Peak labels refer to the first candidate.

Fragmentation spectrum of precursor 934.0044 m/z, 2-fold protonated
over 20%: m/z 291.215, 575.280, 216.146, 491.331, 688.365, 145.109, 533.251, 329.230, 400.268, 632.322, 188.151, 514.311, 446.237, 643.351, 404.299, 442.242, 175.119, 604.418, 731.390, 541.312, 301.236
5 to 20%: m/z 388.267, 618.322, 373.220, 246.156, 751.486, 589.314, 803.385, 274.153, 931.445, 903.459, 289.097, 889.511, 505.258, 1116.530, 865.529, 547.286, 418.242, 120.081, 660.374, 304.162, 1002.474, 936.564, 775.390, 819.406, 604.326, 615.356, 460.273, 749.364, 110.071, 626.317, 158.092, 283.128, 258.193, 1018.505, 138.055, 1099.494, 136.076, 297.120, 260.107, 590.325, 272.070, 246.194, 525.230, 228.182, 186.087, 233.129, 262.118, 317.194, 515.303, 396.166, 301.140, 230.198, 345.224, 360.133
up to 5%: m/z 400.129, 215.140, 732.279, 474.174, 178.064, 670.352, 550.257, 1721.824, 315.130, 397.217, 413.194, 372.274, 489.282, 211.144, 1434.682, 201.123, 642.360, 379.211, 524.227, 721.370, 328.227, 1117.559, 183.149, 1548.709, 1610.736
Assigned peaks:
- 291.215: y1
- 216.146: b1
- 491.331: y3
- 145.109: tag ion
- 329.230: b2
- 400.268: b3
- 188.151: a1
- 514.311: b4
- 446.237: int(ANFI)
- 643.351: b5
- 404.299: y2
- 604.418: y4
- 301.236: a2
- 751.486: y5
- 803.385: b6
- 931.445: b7
- 289.097: int(C(+57.02)Q)
- 1116.530: b9
- 865.529: y6
- 120.081: Imm-F
- 1002.474: b8
- 936.564: y7
- 775.390: a6
- 604.326: y9-17^2
- 615.356: a5
- 460.273: y7-17^2
- 158.092: int(AN-28)
- 1099.494: b9-17
- 297.120: int(ANE-18)
- 186.087: int(AN)
- 262.118: int(NF)
- 360.133: int(C(+57.02)QA)
- 474.174: int(C(+57.02)QAN)
- 315.130: int(ANE)
- 372.274: a3
- 201.123: int(IS)
Possible identities:
1) (+144.10)-AIANEC(+57.02)QANFISIK(+144.10), very high
Mods: an iTRAQ 4-plex tag on the N-terminus, carbamidomethylation on C6 and an iTRAQ 4-plex tag on K14
Precursor error: +1.6 ppm
Bonds covered: 13 of 13
Protein's organism: Mus musculus
Stretches of unproven order: none

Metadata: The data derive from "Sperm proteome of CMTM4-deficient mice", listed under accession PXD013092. In terms of species, the sample is from Mus musculus. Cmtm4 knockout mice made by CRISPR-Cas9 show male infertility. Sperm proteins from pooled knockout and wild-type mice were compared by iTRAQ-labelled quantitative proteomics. Experimental condition: material: sperm; itraq mix: Cmtm4 knockout and wild type. The protease used was trypsin. Mass spectrometer: Q Exactive.